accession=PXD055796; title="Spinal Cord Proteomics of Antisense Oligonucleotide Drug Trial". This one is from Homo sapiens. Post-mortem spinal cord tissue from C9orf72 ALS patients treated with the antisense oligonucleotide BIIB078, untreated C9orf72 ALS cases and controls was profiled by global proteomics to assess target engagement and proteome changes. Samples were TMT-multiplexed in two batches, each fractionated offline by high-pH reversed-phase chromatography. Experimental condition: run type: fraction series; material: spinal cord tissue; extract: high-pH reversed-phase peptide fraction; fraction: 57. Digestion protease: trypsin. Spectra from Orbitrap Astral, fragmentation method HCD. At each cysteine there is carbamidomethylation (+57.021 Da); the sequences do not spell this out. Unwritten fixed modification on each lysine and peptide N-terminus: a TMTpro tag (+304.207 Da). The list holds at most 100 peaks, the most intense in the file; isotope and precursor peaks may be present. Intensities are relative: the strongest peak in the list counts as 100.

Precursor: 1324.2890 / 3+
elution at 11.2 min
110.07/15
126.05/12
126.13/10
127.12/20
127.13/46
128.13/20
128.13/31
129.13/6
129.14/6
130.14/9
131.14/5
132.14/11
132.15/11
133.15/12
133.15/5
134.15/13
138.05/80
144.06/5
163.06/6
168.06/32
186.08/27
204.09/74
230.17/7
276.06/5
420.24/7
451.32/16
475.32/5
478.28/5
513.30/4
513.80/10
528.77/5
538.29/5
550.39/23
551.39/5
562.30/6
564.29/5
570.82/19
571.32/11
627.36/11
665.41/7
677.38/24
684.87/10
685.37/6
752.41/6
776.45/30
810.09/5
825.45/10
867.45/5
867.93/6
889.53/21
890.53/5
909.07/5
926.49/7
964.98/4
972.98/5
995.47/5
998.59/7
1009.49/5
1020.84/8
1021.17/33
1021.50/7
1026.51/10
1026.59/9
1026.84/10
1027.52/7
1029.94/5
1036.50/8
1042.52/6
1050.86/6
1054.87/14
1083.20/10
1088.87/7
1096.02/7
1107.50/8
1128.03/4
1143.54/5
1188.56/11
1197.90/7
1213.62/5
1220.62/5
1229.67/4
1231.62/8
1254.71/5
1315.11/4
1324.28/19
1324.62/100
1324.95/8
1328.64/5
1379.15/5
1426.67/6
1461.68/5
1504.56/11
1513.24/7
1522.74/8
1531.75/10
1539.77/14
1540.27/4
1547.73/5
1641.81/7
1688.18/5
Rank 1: DGSIVIHNLDYSDN[+892.3172]GTFTCDVK
Confidence: 0.90
Modified residues: an N-glycan of composition HexNAc2Hex3 on N14 | Theoretical neutral mass: 3969.8433 Da | Cleavages seen: 17 of 21 | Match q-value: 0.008 | From protein: Myelin protein P0 (MPZ, P25189) | Protein positions: 109-130 | Measured neutral mass: 3969.845 Da
Peak identities: 138.05: HexNAc fragment oxonium | 204.09: HexNAc oxonium | 127.13: reporter ion | 168.06: HexNAc-2H2O oxonium | 128.13: reporter ion | 776.45: b5 | 186.08: HexNAc-H2O oxonium | 677.38: b4 | 550.39: y2 | 889.53: b6 | 127.12: reporter ion | 128.13: reporter ion | 1324.28: precursor^3+ | 570.82: b8^2+ | 451.32: y1 | 110.07: imm. H | 1539.77: Y0^2+ | 134.15: reporter ion | 133.15: reporter ion | 132.14: reporter ion | 627.36: b9^2+ | 571.32: b8^2+ M+1 | 132.15: reporter ion | 513.80: b7^2+ | 684.87: b10^2+ | 825.45: y4 | 126.13: reporter ion | 130.14: reporter ion | 1026.59: b7 | 1231.62: y8 | 420.24: b1 | 665.41: y3 | 926.49: y5 | 998.59: a7 | 562.30: b8-NH3^2+ | 129.14: reporter ion | 129.13: reporter ion | 685.37: b10^2+ M+1 | 564.29: b3 | 133.15: reporter ion | 1547.73: y11 | 867.45: b13^2+ | 131.14: reporter ion | 528.77: y6-NH3^2+ | 1328.64: y9-NH3 | 144.06: HexNAc fragment oxonium | 551.39: y2 M+1 | 1143.54: y17-NH3^2+ | 276.06: internal-CD | 478.28: internal-IHNL | 1213.62: y8-H2O | 1540.27: Y0^2+ M+1